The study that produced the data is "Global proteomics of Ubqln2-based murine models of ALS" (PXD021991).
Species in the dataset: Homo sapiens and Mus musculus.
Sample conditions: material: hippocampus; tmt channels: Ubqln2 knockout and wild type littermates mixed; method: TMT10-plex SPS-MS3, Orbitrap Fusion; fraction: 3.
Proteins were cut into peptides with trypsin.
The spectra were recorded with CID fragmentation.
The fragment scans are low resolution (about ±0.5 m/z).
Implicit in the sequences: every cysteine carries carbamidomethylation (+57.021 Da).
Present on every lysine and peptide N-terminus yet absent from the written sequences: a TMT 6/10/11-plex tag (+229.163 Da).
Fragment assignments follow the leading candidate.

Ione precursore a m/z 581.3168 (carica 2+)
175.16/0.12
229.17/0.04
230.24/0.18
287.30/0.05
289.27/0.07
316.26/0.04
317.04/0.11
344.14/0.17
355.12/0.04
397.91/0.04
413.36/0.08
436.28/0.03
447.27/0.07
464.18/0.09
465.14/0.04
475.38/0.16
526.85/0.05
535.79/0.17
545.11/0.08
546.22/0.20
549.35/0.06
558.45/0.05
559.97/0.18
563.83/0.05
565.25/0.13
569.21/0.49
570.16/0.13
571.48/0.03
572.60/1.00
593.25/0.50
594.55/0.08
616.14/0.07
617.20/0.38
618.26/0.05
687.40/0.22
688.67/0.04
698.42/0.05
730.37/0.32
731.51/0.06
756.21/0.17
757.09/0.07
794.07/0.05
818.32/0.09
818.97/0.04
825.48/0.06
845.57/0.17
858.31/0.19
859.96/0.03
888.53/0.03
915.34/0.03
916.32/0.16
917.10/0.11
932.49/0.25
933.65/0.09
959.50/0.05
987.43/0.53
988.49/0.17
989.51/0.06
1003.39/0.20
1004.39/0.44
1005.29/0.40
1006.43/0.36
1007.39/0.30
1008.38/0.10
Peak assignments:
m/z 175.16: y1
m/z 316.26: a1
m/z 344.14: b1
m/z 447.27: a2
m/z 545.11: y4
m/z 546.22: b3
m/z 572.60: prec-H2O++
m/z 617.20: b4
m/z 618.26: b4 isotope
m/z 687.40: y6
m/z 730.37: b5
m/z 731.51: b5 isotope
m/z 818.32: y7
m/z 858.31: b6
m/z 959.50: a7
m/z 987.43: b7
m/z 988.49: b7 isotope
Best match: NMAALQER - 0.99
Molecular formula: C45[13C]4H85N14[15N]O15S; Intensity explained: 38%; Source protein: GRIP1-associated protein 1 (Gripap1, Q8VD04); Residues: 146-153; Species: Mus musculus; Measured neutral mass: 1160.619 Da